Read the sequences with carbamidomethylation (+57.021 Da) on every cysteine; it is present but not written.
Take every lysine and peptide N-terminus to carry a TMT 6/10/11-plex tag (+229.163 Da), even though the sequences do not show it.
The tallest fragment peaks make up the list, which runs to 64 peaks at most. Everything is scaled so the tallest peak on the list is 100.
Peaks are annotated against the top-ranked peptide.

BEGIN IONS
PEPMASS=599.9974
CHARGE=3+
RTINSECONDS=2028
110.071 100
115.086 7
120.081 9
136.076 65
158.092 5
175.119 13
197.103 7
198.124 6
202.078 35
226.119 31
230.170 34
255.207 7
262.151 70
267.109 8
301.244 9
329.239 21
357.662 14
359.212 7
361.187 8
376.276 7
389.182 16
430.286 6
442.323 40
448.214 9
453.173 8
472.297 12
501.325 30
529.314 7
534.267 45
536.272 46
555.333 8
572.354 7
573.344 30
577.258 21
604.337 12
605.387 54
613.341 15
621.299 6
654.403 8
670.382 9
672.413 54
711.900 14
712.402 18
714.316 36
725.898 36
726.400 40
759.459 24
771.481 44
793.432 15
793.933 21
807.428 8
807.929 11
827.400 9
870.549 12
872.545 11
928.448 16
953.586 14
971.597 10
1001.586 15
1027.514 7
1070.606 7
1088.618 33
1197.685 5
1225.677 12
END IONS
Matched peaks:
m/z 175.119: y1
m/z 262.151: y2
m/z 448.214: y4
m/z 577.258: y5
m/z 714.316: y6
m/z 357.662: y6++
m/z 827.400: y7
m/z 928.448: y8
m/z 1027.514: y9
m/z 359.212: b1
m/z 472.297: b2
m/z 573.344: b3
m/z 672.413: b4
m/z 771.481: b5
m/z 870.549: b6
m/z 971.597: b7
m/z 158.092: y1-NH3
m/z 555.333: b3-H2O
m/z 654.403: b4-H2O
m/z 953.586: b7-H2O
m/z 267.109: int HE
m/z 453.173: int HEAD
m/z 110.071: immonium H
m/z 230.170: intact tag
First choice: EITVVVTIHEADSR
Confidence: probable
PTMs: only the fixed ones
Molecular formula: C75[13C]4H133N20[15N]O26
Monoisotopic mass: 1796.9835 Da
Precursor mass error: -7.3 ppm
Cleavages seen: 12 of 13
Precursor neutral mass: 1796.970 Da

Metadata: The sample was prepared from Chryseobacterium sp. P567. The sample: strain: WX1; material: cells; time: 24 h; medium: doxycycline degradation medium. The digestion used trypsin. Instrument = Orbitrap Exploris 480; fragmentation = HCD.